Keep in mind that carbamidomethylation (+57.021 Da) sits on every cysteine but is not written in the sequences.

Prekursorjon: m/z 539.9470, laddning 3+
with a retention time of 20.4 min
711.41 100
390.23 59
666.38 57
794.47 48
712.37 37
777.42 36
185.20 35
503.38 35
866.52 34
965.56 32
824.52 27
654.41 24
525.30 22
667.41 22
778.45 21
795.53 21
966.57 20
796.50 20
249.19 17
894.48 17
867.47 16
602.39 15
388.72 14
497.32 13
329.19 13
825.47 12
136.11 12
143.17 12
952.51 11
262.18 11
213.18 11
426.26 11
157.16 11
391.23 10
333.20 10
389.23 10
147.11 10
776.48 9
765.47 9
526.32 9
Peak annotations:
ion	m/z
immonium Y	136.11
y1	147.11
y2	262.18
b3	329.19
y3	333.20
y7-H2O++	388.72
y4	390.23
y4 13C	391.23
b4	426.26
a5	497.32
y5	503.38
b5	525.30
b5 13C	526.32
b6	654.41
y6	666.38
y6 13C	667.41
b7	711.41
b7 13C	712.37
y7-H2O	776.48
y7	794.47
y7 13C	795.53
b8	824.52
b8 13C	825.47
b9	952.51
Match: GRDPVEGIQYIGADK [0.99]
PTMs: none; Calculated mass: 1616.8158 Da; Error: +2.1 ppm; Intensity explained: 65%; Bonds covered: 12 of 14; Organism: Nitrosopumilus maritimus; Measured neutral mass: 1616.819 Da; Residues the ladder does not order: G1-D3

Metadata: Taxon: Nitrosopumilus maritimus SCM1. Experimental condition: strain: SCM1; material: whole cells; medium: trace metal clean medium with 1 mM ammonia. Cleavage enzyme: trypsin. Acquisition instrument: Orbitrap Fusion. Fragment masses are of low resolution, good to about 0.5 m/z.